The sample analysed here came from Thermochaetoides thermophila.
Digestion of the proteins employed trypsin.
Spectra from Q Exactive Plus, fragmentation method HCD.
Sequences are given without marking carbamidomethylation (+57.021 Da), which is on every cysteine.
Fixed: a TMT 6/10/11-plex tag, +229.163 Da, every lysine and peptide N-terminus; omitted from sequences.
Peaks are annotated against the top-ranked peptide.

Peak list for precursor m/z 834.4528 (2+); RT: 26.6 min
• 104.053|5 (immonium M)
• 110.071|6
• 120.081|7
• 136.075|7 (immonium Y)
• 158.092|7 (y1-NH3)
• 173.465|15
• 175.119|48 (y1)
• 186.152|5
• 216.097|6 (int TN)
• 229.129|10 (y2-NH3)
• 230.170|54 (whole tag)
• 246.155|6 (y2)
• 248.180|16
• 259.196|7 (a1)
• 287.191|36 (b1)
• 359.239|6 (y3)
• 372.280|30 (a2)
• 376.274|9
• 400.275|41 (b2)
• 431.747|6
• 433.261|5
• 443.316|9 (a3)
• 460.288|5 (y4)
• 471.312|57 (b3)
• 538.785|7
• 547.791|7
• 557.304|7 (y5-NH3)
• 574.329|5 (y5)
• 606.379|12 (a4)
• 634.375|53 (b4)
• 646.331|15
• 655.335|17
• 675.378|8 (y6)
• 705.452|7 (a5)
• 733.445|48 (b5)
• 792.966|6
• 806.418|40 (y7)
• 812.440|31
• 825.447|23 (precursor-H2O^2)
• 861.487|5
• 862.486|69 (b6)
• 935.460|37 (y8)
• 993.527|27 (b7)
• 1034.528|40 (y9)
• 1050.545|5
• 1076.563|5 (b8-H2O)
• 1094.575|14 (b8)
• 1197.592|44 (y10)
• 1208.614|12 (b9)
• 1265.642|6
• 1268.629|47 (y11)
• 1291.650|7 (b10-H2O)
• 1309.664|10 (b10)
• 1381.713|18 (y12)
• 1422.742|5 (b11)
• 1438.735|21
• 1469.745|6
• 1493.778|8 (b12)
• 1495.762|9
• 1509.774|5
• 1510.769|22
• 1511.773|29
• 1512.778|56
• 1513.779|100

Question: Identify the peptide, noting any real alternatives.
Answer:
- GLAYVEMTNTLAR: 99%

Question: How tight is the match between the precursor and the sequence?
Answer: Expected m/z 834.4530; deviation -0.3 ppm.

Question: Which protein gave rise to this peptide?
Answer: Uncharacterized protein (CTHT_0020030, G0S382, Chaetomium thermophilum), residues 461 to 473.